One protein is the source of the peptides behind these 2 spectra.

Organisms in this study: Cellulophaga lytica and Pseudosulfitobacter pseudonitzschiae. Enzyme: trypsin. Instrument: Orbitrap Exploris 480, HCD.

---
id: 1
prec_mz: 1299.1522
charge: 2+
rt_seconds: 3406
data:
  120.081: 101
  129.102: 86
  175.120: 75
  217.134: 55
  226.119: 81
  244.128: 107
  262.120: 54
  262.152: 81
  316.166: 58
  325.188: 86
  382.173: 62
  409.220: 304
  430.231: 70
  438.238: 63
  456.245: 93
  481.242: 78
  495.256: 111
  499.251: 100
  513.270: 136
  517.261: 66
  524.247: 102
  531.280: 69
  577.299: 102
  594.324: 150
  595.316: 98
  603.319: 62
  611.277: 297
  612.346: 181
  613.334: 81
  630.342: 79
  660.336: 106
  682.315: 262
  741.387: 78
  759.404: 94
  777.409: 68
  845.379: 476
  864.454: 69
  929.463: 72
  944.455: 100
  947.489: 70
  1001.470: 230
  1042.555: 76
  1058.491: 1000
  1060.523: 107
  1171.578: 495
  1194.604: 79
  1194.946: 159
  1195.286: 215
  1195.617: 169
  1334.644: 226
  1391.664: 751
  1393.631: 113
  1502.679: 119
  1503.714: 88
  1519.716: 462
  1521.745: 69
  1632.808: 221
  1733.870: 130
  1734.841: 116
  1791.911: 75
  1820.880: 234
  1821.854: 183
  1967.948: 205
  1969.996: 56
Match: GVSVSSIFSTLQGYIGGVYASDFSR
Conf.: very high
Other possibilities: n/a
Identified fragments:
  175.120 y1+
  262.152 y2+
  409.220 y3+
  524.247 y4+
  611.277 y5+
  682.315 y6+
  845.379 y7+
  944.455 y8+
  1001.470 y9+
  1058.491 y10+
  1171.578 y11+
  1334.644 y12+
  1391.664 y13+
  1519.716 y14+
  1632.808 y15+
  1733.870 y16+
  1820.880 y17+
  1967.948 y18+
  244.128 b3+
  430.231 b5+
  517.261 b6+
  630.342 b7+
  777.409 b8+
  864.454 b9+
  1502.679 y14-NH3+
  226.119 b3-H2O+
  325.188 b4-H2O+
  499.251 b6-H2O+
  612.346 b7-H2O+
  759.404 b8-H2O+
  947.489 b10-H2O+
  1969.996 b20-NH3+
  129.102 a2+
  120.081 imm. F

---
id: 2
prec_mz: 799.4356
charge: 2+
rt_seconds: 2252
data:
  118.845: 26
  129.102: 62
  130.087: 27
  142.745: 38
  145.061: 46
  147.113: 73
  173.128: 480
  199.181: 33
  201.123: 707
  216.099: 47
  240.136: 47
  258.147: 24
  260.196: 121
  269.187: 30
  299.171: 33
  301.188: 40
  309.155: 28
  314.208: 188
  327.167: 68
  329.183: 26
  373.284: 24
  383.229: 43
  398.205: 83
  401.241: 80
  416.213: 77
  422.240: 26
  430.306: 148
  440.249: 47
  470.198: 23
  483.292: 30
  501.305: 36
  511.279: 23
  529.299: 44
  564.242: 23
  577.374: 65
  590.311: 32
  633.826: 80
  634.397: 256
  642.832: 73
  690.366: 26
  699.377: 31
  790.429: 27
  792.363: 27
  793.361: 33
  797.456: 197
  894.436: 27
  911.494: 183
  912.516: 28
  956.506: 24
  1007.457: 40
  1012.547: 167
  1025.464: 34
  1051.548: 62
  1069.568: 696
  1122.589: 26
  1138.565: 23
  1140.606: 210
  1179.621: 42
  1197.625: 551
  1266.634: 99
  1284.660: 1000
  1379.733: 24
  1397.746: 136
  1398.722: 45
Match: SLISGAGTNYGFGIIK
Conf.: very high
Other possibilities: n/a
Identified fragments:
  147.113 y1+
  260.196 y2+
  373.284 y3+
  430.306 y4+
  577.374 y5+
  634.397 y6+
  797.456 y7+
  911.494 y8+
  1012.547 y9+
  1069.568 y10+
  1140.606 y11+
  1197.625 y12+
  1284.660 y13+
  642.832 y13++
  1397.746 y14+
  699.377 y14++
  201.123 b2+
  314.208 b3+
  401.241 b4+
  529.299 b6+
  129.102 y1-H2O+
  130.087 y1-NH3+
  1051.548 y10-H2O+
  1122.589 y11-H2O+
  1179.621 y12-H2O+
  590.311 y12-H2O++
  633.826 y13-H2O++
  1379.733 y14-H2O+
  690.366 y14-H2O++
  383.229 b4-H2O+
  440.249 b5-H2O+
  173.128 a2+
  501.305 a6+
  790.429 precursor-H2O++
  145.061 internal-SG
  216.099 internal-TN
  240.136 internal-ISG-H2O
  258.147 internal-ISG
  329.183 internal-ISGA

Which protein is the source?
Transporter, hydrophobe/amphiphile efflux-1 (HAE1) family (Celly_2348, F0RGW3, Cellulophaga lytica).

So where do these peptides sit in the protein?
SLISGAGTNYGFGIIK (615-630), GVSVSSIFSTLQGYIGGVYASDFSR (739-763).

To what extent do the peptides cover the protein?
4% (41 of 1045 residues).